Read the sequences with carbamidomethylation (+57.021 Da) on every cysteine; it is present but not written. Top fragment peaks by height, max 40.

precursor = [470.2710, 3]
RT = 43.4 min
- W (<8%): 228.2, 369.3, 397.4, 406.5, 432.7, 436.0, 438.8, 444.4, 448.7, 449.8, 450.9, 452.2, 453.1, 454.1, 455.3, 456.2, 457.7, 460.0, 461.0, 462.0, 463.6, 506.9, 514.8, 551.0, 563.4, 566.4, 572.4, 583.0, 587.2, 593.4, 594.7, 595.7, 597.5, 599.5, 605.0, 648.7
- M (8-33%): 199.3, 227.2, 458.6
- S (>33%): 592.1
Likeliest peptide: LIGLTVEAAHAEGK [90%]
Molecular formula: C62H105N17O20
Mass error: +13.5 ppm
Matched intensity: 57%
Cleavages seen: 2 of 13
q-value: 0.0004
Observed mass: 1407.791 Da
Annotated peaks:
506.9: y(10)^2
592.1: y(12)^2
227.2: b(2)
199.3: a(2) or b(4)^2

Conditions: Label-free quantitative proteomics of the free-living diazotroph Azotobacter chroococcum grown under nitrogen-fixing (diazotrophic) and/or phosphorus-mobilizing conditions. Cells were sampled at matched growth and consumption rates to compare proteome changes between conditions. The dataset was later reanalysed to test how statistical methods affect functional enrichment. The sample: organism: Azotobacter chroococcum; strain: NCIMB 8003; material: cells. The protease here was trypsin. Tandem mass spectra were obtained on Orbitrap Fusion by means of CID fragmentation. MS2 resolution: low (0.5 m/z tolerance).